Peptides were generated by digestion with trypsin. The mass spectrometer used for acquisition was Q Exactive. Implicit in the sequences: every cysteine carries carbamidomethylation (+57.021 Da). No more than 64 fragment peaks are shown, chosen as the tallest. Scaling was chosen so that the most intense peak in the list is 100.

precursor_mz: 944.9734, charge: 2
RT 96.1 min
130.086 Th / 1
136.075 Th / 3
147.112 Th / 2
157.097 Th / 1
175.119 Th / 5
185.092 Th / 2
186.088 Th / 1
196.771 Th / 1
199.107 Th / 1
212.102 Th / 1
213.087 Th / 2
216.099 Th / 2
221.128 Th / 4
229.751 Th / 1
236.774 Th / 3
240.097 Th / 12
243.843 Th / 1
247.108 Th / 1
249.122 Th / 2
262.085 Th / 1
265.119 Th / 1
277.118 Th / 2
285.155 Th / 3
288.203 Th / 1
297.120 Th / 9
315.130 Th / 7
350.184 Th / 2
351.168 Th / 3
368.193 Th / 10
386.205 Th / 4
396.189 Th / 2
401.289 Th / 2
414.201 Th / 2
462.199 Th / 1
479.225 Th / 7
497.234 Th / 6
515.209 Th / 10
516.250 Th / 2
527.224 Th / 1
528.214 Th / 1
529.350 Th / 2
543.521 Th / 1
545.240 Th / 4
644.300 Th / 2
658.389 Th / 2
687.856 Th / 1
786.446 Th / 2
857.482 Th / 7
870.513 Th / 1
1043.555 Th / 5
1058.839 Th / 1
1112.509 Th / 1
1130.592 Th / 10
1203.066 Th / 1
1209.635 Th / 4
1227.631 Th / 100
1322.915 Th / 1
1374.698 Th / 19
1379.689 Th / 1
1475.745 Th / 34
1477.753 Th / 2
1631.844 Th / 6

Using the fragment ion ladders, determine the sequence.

Precursor record: m/z 944.9734 | charge 2+ | neutral mass 1887.932 Da.

The y series goes from the C-terminus, and its starting value is water plus a proton (19.018):
y1 175.119: +156.101 = R
y2 288.203: +113.084 = L/I
y3 401.289: +113.086 = L/I
y4 529.350: +128.061 = Q
y5 658.389: +129.039 = E
y6 786.446: +128.057 = Q
y7 857.482: +71.036 = A
y? 1043.555: +186.073 = possibly W, or A + D, or E + G
y? 1130.592: +87.037 = S
y? 1227.631: +97.039 = P
y? 1374.698: +147.067 = F
y? 1475.745: +101.047 = T
y? 1631.844: +156.099 = possibly R, or G + V
The whole peptide (MH+) lies 257.10 above the last y ion, matching possibly C(+57.02) + P, or E + Q

b ions read from the N-terminal end; the starting point is a proton (1.007):
b? 315.130: +314.123 = possibly Q + W
b? 414.201: +99.071 = V

Joining the ladders at b 315.130 and y 1631.844: 57.03 = G

Partial sequence: {257.10}GVTFPS{186.073}AQEQLLR. L stands for leucine or isoleucine, which have the same mass.

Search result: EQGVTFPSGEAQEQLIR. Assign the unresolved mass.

257.10 = EQ (calculated 257.101)
186.073 = GE (calculated 186.064)
Whole peptide: calculated 1887.933 Da, measured 1887.932.

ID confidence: firm, 99%
Peak assignments: 1227.631 y11; 1475.745 y13; 1374.698 y12; 240.097 b2-H2O; 1130.592 y10; 297.120 b3-H2O; 315.130 b3; 857.482 y7; 1631.844 y15; 497.234 b5-H2O; 175.119 y1; 1043.555 y9; 221.128 int. TF-CO; 386.205 a4; 1209.635 y11-H2O; 285.155 int. QGV; 249.122 int. TF; 396.189 b4-H2O; 644.300 b6-H2O; 786.446 y6; 658.389 y5; 414.201 b4; 401.289 y3; 529.350 y4; 185.092 int. PS; 687.856 y12++; 186.088 int. QG; 288.203 y2; 157.097 int. GV